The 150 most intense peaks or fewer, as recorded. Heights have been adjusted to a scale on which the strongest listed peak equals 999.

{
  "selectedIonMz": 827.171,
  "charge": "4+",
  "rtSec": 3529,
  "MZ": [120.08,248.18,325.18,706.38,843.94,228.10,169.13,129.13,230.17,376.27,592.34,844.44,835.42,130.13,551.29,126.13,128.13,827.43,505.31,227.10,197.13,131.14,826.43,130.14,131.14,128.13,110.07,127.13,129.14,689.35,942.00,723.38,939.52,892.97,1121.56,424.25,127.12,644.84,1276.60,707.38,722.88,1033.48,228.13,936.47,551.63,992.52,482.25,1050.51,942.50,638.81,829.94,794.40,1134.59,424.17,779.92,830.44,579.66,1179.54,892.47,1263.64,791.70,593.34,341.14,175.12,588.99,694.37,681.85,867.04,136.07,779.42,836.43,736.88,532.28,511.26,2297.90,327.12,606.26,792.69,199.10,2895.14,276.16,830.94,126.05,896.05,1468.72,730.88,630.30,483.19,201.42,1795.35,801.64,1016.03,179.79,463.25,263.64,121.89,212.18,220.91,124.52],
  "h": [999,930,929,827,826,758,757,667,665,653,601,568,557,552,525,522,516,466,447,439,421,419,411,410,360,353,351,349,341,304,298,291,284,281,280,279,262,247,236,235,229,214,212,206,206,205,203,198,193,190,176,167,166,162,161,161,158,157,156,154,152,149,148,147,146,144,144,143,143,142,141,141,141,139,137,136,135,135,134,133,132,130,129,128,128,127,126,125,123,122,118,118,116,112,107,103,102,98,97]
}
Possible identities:
1. (tmt)-PVQVAAPSDHGVGIEPVFPENTENSEK(tmt): very strong
Modified residues: a TMT 6/10/11-plex tag on the N-terminus and a TMT 6/10/11-plex tag on K27
Molecular formula: C140[13C]8H231N35[15N]2O48
Monoisotopic mass: 3304.6981 Da
Explained intensity: 55%
Bond coverage: 16 of 26
Protein's organism: Mus musculus
Measured neutral mass: 3304.655 Da
Cleavage: one end was not made by the enzyme
Order not shown by the fragments: P1-G11
Explained peaks:
  376.27 y1
  505.31 y2
  592.34 y3
  706.38 y4
  835.42 y5
  936.47 y6
  1050.51 y7
  1179.54 y8
  1276.60 y9
  638.81 y9^2
  644.84 b11^2
  694.37 b12^2
  722.88 b13^2
  779.42 b14^2
  843.94 b15^2
  892.47 b16^2
  942.00 b17^2
  689.35 y4-NH3
  1033.48 y7-NH3
  630.30 y9-NH3^2
  341.14 int. PEN
  110.07 immonium H
  120.08 immonium F
  230.17 whole tag
  126.13 reporter
  127.12 reporter
  127.13 reporter
  128.13 reporter
  128.13 reporter
  129.13 reporter
  129.14 reporter
  130.13 reporter
  130.14 reporter
  131.14 reporter
  131.14 reporter
  593.34 y3 iso1
  707.38 y4 iso1
  723.38 b13^2 iso1
  779.92 b14^2 iso1
  836.43 y5 iso1
  844.44 b15^2 iso1
  892.97 b16^2 iso1
  942.50 b17^2 iso1

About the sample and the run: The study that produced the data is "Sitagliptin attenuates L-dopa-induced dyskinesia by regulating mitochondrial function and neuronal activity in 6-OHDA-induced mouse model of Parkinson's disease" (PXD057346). Origin (species): Mus musculus. Experimental condition: run type: fraction series; material: striatum; mixed conditions: vehicle + L-dopa and sitagliptin + L-dopa; fraction: fraction 03. Enzyme used for proteolysis: trypsin. How were the spectra acquired? On Orbitrap Exploris 240, using HCD.